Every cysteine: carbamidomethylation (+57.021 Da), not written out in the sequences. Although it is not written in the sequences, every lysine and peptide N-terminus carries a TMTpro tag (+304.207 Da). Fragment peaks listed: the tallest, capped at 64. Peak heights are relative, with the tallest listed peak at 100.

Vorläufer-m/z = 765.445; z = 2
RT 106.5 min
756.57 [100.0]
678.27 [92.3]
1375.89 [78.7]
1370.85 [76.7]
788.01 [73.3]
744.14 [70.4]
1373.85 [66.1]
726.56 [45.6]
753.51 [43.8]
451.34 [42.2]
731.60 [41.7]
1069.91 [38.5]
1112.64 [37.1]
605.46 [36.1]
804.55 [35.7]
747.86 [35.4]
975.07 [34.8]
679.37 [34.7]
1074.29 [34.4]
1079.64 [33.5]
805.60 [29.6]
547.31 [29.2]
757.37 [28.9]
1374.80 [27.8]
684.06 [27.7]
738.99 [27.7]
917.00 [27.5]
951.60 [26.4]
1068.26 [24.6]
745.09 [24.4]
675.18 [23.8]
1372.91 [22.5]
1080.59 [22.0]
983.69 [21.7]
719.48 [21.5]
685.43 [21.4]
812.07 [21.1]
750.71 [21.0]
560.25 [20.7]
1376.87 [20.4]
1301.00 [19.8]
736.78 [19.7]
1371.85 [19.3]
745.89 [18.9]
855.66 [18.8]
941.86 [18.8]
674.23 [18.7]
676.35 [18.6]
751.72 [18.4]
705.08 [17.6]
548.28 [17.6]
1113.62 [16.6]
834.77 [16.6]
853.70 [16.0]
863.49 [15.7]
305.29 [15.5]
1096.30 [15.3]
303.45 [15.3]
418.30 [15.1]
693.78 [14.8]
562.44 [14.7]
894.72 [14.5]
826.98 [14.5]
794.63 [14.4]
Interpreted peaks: b1 at 418.30, y1 at 451.34, b2 at 547.31, y2-NH3 at 562.44, y3 at 726.56, precursor-H2O 2+ at 756.57, b4 at 804.55, y4 at 855.66, b5 at 951.60, y5 at 983.69, b6 at 1079.64, b6 isotope at 1080.59, y6 at 1112.64, y6 isotope at 1113.62
Candidates, best first:
1. LEQEFQK (99%)
Theoretical neutral mass: 1528.8746 Da; Share of listed intensity explained: 24%; Organism: Homo sapiens; Neutral mass: 1528.875 Da; Stretches of unproven order: none

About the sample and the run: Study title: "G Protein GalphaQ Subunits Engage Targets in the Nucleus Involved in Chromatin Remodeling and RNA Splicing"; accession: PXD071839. The sample was sourced from Homo sapiens. Proteins were digested with trypsin. Acquisition: CID on Orbitrap Fusion. Expect fragment mass errors of up to 0.5 m/z.